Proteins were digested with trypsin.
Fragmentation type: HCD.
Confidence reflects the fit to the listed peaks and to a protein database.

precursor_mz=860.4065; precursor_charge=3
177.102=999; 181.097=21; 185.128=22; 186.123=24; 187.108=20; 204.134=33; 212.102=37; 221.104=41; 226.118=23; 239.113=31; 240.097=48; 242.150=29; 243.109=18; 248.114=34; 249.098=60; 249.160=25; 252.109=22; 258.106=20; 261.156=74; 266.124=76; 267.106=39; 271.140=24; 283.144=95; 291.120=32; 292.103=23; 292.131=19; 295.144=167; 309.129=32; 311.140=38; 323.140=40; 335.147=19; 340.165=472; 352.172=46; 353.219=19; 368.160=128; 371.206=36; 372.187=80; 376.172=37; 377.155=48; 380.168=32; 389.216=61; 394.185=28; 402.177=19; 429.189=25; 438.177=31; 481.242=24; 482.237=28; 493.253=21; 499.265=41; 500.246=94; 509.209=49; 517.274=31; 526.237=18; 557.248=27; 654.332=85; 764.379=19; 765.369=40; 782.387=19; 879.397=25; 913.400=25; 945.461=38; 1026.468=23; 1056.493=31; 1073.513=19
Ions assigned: 177.10: a1, 185.13: int. LA, 186.12: y2-H2O, 187.11: y2-NH3, 204.13: y2, 239.11: int. HE-CO, 240.10: int. EQ-H2O, 242.15: int. LQ, 243.11: int. AGN, 249.10: int. HE-H2O, 252.11: int. NH, 258.11: int. EQ, 261.16: y3, 266.12: int. QH, 267.11: int. HE, 292.13: int. QY, 309.13: int. GNH, 340.17: a2, 368.16: b2, 371.21: y4-H2O, 372.19: y4-NH3, 380.17: int. AGNH, 389.22: y4, 394.19: int. QHQ, 429.19: int. YQH, 438.18: int. GNHE, 481.24: b3, 500.25: y5-NH3, 509.21: int. NHEQ, 517.27: y5, 557.25: int. QYQH, 654.33: y6, 765.37: y7-NH3, 782.39: y7, 945.46: y8, 1056.49: y9-NH3, 1073.51: y9
Proposed sequence: [+57.0215]-FYLAGNHEQEFLQYQHQQGGK
Confidence: leaning, 70%
Other possibilities: something unlisted, doubtful, 30%
Observed mass: 2578.198 Da